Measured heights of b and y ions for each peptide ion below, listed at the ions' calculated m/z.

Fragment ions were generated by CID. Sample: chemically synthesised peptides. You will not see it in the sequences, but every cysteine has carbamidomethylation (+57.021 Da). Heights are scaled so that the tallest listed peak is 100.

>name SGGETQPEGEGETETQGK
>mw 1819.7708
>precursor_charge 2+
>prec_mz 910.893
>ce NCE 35
# m/z (Th) | intensity | Ion
331.125 | 2 | b4
432.173 | 3 | b5
433.241 | 4 | y4
560.231 | 11 | b6
562.283 | 2 | y5
631.281 | 3 | y12++
663.331 | 6 | y6
695.310 | 1 | y13++
745.834 | 2 | y14++
786.326 | 4 | b8
792.373 | 1 | y7
838.866 | 3 | y16++
849.395 | 14 | y8
972.391 | 5 | b10
978.437 | 2 | y9
1035.459 | 12 | y10
1158.455 | 3 | b12
1164.501 | 2 | y11
1259.502 | 1 | b13
1261.554 | 100 | y12
1388.545 | 3 | b14
1389.613 | 5 | y13
1490.661 | 2 | y14
1617.651 | 2 | b16
//

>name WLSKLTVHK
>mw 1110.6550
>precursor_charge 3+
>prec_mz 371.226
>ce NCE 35
# m/z (Th) | intensity | Ion
147.113 | 6 | y1
192.124 | 2 | y3++
242.648 | 15 | y4++
258.152 | 2 | b4++
284.172 | 7 | y2
299.190 | 5 | y5++
300.171 | 22 | b2
314.694 | 2 | b5++
363.237 | 2 | y6++
365.218 | 7 | b6++
383.240 | 18 | y3
406.753 | 100 | y7++
463.295 | 42 | y8++
483.282 | 23 | b8++
484.288 | 22 | y4
515.298 | 2 | b4
597.372 | 4 | y5
//

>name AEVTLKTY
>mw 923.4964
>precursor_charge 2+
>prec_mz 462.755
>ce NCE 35
# m/z (Th) | intensity | Ion
182.081 | 16 | y1
201.087 | 61 | b2
283.129 | 29 | y2
300.155 | 24 | b3
362.716 | 15 | y6++
372.219 | 2 | b7++
401.203 | 11 | b4
411.224 | 17 | y3
427.237 | 3 | y7++
514.287 | 19 | b5
524.308 | 21 | y4
625.356 | 78 | y5
642.382 | 14 | b6
724.424 | 100 | y6
743.430 | 24 | b7
//

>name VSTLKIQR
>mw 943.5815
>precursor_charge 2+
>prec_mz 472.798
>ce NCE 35
# m/z (Th) | intensity | Ion
175.119 | 16 | y1
187.108 | 12 | b2
272.682 | 8 | y4++
288.155 | 5 | b3
303.178 | 17 | y2
329.224 | 11 | y5++
379.748 | 75 | y6++
385.742 | 3 | b7++
401.239 | 6 | b4
416.262 | 66 | y3
423.264 | 100 | y7++
529.334 | 3 | b5
544.357 | 69 | y4
642.419 | 7 | b6
657.441 | 30 | y5
758.488 | 23 | y6
770.477 | 6 | b7
845.520 | 6 | y7
//

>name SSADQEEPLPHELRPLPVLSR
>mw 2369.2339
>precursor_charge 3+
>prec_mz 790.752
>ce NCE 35
# m/z (Th) | intensity | Ion
342.724 | 1 | y6++
361.135 | 2 | b4
469.301 | 2 | y8++
489.194 | 2 | b5
525.843 | 8 | y9++
571.356 | 2 | y5
590.364 | 4 | y10++
618.237 | 5 | b6
658.893 | 4 | y11++
684.440 | 2 | y6
707.420 | 36 | y12++
747.279 | 7 | b7
763.962 | 3 | y13++
781.493 | 7 | y7
812.488 | 100 | y14++
844.332 | 1 | b8
877.010 | 32 | y15++
900.450 | 1 | b16++
941.531 | 33 | y16++
957.416 | 4 | b9
998.510 | 4 | b18++
1005.560 | 9 | y17++
1063.074 | 7 | y18++
1098.592 | 2 | y19++
1320.570 | 3 | b12
//

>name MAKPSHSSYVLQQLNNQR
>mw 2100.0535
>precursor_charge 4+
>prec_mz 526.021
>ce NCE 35
# m/z (Th) | intensity | Ion
175.119 | 2 | y1
266.135 | 3 | y4++
303.178 | 4 | y2
322.677 | 6 | y5++
370.181 | 3 | b7++
386.707 | 9 | y6++
401.206 | 7 | b11+++
417.220 | 11 | y3
443.892 | 63 | b12+++
450.736 | 8 | y7++
486.578 | 73 | b13+++
495.229 | 3 | b9++
507.278 | 5 | y8++
515.265 | 6 | b5
531.263 | 40 | y4
544.763 | 40 | b10++
556.812 | 3 | y9++
562.287 | 11 | b15+++
590.968 | 1 | y15+++
600.302 | 9 | b16+++
601.305 | 60 | b11++
642.988 | 5 | b17+++
644.347 | 24 | y5
657.345 | 1 | y17+++
665.335 | 38 | b12++
729.364 | 100 | b13++
772.406 | 17 | y6
785.906 | 5 | b14++
842.927 | 1 | b15++
//

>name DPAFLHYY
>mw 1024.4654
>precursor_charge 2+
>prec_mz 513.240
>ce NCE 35
# m/z (Th) | intensity | Ion
182.081 | 9 | y1
213.087 | 19 | b2
284.124 | 56 | b3
341.171 | 3 | b6++
345.145 | 25 | y2
407.200 | 16 | y6++
422.703 | 12 | b7++
431.193 | 55 | b4
455.727 | 52 | y7++
482.203 | 32 | y3
544.277 | 15 | b5
595.287 | 100 | y4
681.336 | 31 | b6
742.356 | 87 | y5
813.393 | 50 | y6
844.399 | 19 | b7
//

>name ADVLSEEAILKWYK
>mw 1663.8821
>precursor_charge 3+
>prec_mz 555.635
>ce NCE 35
# m/z (Th) | intensity | Ion
187.071 | 4 | b2
286.140 | 13 | b3
399.224 | 8 | b4
486.256 | 2 | b5
496.255 | 2 | y3
525.803 | 2 | y8++
590.324 | 10 | y9++
633.840 | 98 | y10++
690.382 | 100 | y11++
739.916 | 91 | y12++
797.430 | 12 | y13++
//

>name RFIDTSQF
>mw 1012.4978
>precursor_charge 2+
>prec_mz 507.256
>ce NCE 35
# m/z (Th) | intensity | Ion
166.086 | 31 | y1
294.145 | 11 | y2
304.177 | 2 | b2
317.171 | 3 | b5++
360.687 | 8 | b6++
381.177 | 10 | y3
417.261 | 15 | b3
424.717 | 22 | b7++
482.225 | 4 | y4
532.288 | 10 | b4
597.251 | 7 | y5
633.336 | 30 | b5
720.367 | 30 | b6
848.426 | 100 | b7
//

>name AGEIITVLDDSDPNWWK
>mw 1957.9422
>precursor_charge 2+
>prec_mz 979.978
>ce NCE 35
# m/z (Th) | intensity | Ion
333.192 | 14 | y2
371.193 | 7 | b4
484.277 | 9 | b5
519.271 | 5 | y3
585.324 | 7 | b6
633.314 | 2 | y4
638.286 | 2 | y10++
684.393 | 22 | b7
730.367 | 68 | y5
794.886 | 4 | y13++
797.477 | 19 | b8
845.394 | 31 | y6
851.428 | 2 | y14++
912.504 | 13 | b9
932.426 | 17 | y7
944.460 | 2 | y16++
1027.531 | 9 | b10
1047.453 | 22 | y8
1114.563 | 19 | b11
1162.480 | 72 | y9
1229.590 | 44 | b12
1275.564 | 100 | y10
1326.642 | 1 | b13
1374.632 | 20 | y11
1440.685 | 7 | b14
1475.680 | 35 | y12
1588.764 | 8 | y13
1626.765 | 29 | b15
1812.844 | 8 | b16
//